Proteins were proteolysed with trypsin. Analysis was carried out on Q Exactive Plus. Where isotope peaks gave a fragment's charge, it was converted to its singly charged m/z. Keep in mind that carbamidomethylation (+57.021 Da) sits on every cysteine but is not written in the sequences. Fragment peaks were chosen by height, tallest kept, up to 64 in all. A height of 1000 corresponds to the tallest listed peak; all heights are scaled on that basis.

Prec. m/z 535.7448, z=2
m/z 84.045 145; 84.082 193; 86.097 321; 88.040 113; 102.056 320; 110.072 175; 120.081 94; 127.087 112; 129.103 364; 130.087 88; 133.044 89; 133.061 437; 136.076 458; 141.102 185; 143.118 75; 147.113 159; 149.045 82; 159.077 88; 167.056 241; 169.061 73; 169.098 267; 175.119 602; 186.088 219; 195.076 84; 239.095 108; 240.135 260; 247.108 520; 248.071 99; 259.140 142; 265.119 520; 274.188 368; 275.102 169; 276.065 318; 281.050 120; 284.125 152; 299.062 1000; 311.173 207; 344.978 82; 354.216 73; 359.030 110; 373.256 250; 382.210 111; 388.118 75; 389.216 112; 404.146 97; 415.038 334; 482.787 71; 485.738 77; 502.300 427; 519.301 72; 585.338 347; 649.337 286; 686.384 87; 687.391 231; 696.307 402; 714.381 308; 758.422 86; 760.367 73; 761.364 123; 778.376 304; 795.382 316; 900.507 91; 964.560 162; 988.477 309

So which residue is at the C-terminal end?
Arginine, written R.

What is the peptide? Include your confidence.
EYEM[Oxidation]EVVR, 99%

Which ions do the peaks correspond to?
y1 (175.119), a2 (265.119), immonium Y (136.076), y4 (502.300), y2 (274.188), y5-CH4SO (585.338), a1 (102.056), y6-CH4SO (714.381), y6 (778.376), y5 (649.337), y3 (373.256), b2-H2O (275.102), immonium E-H2O (84.045), b3-H2O (404.146), y6-H2O (760.367)

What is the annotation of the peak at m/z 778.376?
The identity of the m/z 778.376 peak is y6: the last 6 residues (EMEVVR), charge 1+.

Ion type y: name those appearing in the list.
y1, y2, y3, y4, y5 and y6.

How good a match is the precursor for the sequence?
Using the theoretical m/z of 535.7448, one obtains an error of 0.0 ppm.

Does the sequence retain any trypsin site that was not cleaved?
Missed sites: 0.